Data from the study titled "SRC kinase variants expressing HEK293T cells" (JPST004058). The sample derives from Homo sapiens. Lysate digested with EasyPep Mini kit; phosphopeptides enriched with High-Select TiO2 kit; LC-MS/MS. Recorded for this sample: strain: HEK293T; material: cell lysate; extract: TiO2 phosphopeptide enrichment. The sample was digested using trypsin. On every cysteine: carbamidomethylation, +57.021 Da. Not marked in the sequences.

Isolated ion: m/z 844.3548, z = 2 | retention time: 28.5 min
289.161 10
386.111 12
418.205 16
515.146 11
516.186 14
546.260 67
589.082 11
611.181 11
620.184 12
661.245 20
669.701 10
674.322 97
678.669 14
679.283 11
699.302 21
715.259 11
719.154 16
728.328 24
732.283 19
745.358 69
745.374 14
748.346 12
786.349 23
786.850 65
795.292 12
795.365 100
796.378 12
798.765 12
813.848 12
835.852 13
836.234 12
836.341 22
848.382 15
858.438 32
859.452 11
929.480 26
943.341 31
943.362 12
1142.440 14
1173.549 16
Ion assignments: 795.365 = parent-H3PO4++, 674.322 = y5, 745.358 = y6, 546.260 = y4, 858.438 = y7, 943.341 = b8, 929.480 = y8, 728.328 = y6-NH3, 661.245 = b6-H3PO4, 732.283 = b7-H3PO4, 418.205 = y3, 1173.549 = y10, 1142.440 = b10, 386.111 = b3, 289.161 = y2
Leading candidate: AFS(+79.97)EDEALAQQENR
Reliability: 99%
Competing matches: -
Modified residues: phosphorylation on S3
Precursor mass error: +3.8 ppm
Matched intensity: 59%
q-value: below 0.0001
Taxon: Homo sapiens